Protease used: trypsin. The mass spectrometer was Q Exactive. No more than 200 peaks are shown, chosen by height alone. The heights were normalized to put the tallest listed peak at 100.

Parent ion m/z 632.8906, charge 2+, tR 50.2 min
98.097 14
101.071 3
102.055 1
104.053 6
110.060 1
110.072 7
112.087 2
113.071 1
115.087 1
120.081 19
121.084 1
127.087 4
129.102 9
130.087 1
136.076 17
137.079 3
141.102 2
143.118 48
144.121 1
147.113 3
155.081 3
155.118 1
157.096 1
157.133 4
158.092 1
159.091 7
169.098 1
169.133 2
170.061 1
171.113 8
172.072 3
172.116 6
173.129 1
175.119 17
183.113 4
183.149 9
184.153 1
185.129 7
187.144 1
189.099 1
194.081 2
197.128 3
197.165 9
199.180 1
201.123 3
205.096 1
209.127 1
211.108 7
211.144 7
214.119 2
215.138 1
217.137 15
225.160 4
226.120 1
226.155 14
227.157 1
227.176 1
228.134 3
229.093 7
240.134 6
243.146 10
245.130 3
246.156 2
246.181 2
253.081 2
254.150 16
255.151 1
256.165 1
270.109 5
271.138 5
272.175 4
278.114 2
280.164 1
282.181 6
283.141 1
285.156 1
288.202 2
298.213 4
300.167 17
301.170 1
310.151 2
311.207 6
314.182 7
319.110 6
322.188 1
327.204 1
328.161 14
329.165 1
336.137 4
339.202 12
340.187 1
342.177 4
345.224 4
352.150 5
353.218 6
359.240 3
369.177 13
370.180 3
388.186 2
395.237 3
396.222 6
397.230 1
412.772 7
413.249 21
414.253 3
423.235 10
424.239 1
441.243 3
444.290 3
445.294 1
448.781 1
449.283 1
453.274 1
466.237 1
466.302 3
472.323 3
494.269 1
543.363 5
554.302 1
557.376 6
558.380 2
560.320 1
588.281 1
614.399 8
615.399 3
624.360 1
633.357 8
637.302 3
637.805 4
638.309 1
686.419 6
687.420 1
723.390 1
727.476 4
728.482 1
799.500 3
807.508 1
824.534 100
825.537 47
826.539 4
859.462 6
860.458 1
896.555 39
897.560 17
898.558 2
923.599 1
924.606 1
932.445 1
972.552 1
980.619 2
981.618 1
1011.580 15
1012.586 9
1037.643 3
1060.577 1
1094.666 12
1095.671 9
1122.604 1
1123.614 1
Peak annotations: 175.119 is y1 +R, 246.156 is y2 +A, 359.240 is y3 +L, 472.323 is y4 +L, 543.363 is y5 +A, 614.399 is y6 +A, 727.476 is y7 +L, 824.534 is y8 +P, 412.772 is y8 2+, 923.599 is y9 +V, 980.619 is y10 +G, 1037.643 is y11 +G, 1094.666 is y12 +G, 171.113 is b2 +GL, 228.134 is b3 +G, 285.156 is b4 +G, 342.177 is b5 +G, 441.243 is b6 +V, 158.092 is y1-NH3, 807.508 is y8-NH3, 423.235 is b6-H2O, 143.118 is a2, 314.182 is a5, 413.249 is a6, 172.072 is internal GGG, 214.119 is internal GGV, 254.150 is internal GVP, 256.165 is internal LAA, 271.138 is internal GGGV, 282.181 is internal PLA, 298.213 is internal ALL, 353.218 is internal PLAA, 466.302 is internal PLAAL, 112.087 is R-NH3 immonium, 144.121 is a2 isotope, 255.151 is internal GVP isotope, 414.253 is a6 isotope, 424.239 is b6-H2O isotope, 615.399 is y6 isotope, 728.482 is y7 isotope, 825.537 is y8 isotope, 826.539 is y8 2nd isotope, 924.606 is y9 isotope, 981.618 is y10 isotope, 1095.671 is y12 isotope
Matches: {"GLGGGVPLAALLAR": "possible, 50%", "GIGGGVPLAALLAR": "possible, 50%"}
These differ only by I and L, which have the same mass.
Measured neutral mass: 1263.767 Da